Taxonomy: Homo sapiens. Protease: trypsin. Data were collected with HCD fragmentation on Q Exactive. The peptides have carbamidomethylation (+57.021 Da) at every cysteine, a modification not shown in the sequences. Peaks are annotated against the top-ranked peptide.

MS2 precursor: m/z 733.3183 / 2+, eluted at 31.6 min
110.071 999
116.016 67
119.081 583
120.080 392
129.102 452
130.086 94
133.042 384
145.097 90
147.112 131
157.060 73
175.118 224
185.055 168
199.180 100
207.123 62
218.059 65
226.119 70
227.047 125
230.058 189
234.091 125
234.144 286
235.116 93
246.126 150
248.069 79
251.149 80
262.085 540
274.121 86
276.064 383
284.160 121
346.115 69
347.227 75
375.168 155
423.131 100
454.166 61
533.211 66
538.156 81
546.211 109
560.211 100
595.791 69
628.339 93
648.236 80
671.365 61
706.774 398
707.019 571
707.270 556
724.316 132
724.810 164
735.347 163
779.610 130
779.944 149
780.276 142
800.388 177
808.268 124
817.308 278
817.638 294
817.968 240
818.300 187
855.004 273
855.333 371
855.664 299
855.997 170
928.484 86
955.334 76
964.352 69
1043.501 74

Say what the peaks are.
y(1) +K at 147.112; y(2) +S at 234.144; y(3) +L at 347.227; y(6) +GSH at 628.339; y(8) +GD at 800.388; y(9) +K at 928.484; y(10) +D at 1043.501; y(11)^2 +F at 595.791; b(2) +CD at 276.064; b(3) +F at 423.131; b(4) +D at 538.156; b(10)^2 at 560.211; y(1)-H2O at 129.102; y(1)-NH3 at 130.086; b(5)-H2O at 648.236; b(9)-H2O at 964.352; a(1) at 133.042; a(2) at 248.069; precursor-H2O^2 at 724.316; precursor-NH3^2 at 724.810; imm. H at 110.071; imm. F at 120.080

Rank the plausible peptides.
- CDFDKGDGSHLSK [secure, 99%]